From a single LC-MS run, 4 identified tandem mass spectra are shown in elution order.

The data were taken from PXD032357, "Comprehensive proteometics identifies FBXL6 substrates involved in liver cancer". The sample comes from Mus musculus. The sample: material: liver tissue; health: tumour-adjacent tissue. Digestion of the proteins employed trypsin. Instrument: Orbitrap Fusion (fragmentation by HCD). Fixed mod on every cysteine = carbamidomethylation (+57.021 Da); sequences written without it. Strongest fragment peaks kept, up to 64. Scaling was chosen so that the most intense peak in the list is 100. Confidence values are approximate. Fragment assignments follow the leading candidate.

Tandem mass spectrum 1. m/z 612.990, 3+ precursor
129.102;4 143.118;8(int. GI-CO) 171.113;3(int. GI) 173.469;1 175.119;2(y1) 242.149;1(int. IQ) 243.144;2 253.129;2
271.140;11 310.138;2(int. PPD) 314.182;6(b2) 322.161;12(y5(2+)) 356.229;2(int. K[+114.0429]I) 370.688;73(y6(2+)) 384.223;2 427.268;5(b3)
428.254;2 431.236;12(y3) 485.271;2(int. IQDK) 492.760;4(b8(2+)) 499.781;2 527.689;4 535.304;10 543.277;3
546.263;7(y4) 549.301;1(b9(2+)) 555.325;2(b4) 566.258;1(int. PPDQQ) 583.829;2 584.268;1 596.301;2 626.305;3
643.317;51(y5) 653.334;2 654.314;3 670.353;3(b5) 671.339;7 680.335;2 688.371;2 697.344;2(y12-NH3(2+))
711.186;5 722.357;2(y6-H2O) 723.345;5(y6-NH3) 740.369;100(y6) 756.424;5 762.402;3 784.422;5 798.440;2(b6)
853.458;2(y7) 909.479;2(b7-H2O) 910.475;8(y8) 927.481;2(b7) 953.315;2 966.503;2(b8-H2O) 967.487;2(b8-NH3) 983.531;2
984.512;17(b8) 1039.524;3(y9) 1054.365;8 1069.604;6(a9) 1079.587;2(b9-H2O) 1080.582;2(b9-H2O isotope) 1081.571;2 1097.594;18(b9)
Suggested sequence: AK[+114.0429]IQDKEGIPPDQQR, probability 99%
Backbone bonds with an ion: 12 of 14
Neutral mass: 1835.948 Da
Residues whose order the peaks leave open: A1-K2

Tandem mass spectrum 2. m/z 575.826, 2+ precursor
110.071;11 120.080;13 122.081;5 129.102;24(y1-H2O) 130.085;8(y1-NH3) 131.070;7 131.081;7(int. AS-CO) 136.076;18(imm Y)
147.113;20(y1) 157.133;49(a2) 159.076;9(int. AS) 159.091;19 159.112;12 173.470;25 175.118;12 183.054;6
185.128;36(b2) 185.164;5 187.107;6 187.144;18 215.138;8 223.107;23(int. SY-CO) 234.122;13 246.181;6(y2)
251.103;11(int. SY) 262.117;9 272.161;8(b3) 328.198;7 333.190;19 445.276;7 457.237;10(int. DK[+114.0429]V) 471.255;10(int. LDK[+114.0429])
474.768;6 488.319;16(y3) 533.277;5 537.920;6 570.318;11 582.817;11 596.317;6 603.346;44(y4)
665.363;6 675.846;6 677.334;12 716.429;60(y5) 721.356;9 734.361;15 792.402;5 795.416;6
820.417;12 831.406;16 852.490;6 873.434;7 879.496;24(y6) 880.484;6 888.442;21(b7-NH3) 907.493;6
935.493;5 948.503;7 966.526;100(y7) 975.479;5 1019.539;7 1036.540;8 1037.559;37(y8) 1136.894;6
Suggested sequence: LASYLDK[+114.0429]VK, probability 99%
Backbone bonds with an ion: 8 of 8
Neutral mass: 1149.637 Da
Residues whose order the peaks leave open: none

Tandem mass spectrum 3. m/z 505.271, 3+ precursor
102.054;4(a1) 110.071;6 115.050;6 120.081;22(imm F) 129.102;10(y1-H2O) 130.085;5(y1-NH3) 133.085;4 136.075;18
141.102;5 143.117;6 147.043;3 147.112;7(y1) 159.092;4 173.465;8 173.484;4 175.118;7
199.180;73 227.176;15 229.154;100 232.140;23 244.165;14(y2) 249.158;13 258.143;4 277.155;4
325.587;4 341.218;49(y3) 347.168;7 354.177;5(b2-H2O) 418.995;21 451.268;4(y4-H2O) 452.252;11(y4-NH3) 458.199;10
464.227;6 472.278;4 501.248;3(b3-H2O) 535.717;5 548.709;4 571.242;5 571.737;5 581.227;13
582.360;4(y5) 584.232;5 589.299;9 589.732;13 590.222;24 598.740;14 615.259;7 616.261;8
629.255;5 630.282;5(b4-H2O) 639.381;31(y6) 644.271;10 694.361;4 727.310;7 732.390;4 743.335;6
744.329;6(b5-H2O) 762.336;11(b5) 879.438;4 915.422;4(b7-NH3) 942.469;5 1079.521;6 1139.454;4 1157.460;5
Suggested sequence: EK[+114.0429]FENLGIQPPK, probability 99%
Backbone bonds with an ion: 6 of 11
Neutral mass: 1512.791 Da
Residues whose order the peaks leave open: E1-N5, I8-Q9

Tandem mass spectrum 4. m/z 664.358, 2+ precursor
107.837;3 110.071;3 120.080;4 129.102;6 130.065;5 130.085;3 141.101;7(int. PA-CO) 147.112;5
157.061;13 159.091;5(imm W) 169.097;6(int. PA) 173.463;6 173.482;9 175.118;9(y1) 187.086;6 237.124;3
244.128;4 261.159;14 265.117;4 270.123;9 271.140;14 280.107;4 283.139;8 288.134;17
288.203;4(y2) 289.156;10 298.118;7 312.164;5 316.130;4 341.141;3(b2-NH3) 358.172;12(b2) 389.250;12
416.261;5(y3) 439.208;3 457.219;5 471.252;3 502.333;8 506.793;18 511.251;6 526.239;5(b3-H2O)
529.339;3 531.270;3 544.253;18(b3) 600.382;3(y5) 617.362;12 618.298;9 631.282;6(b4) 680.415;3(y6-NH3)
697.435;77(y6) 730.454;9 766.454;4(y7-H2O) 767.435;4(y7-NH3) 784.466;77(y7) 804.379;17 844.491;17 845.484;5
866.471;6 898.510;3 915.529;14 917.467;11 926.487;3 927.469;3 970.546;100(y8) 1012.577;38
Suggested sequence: DK[+114.0429]WSPALQIR, probability 99%
Backbone bonds with an ion: 7 of 9
Neutral mass: 1326.701 Da
Residues whose order the peaks leave open: D1-K2, A6-L7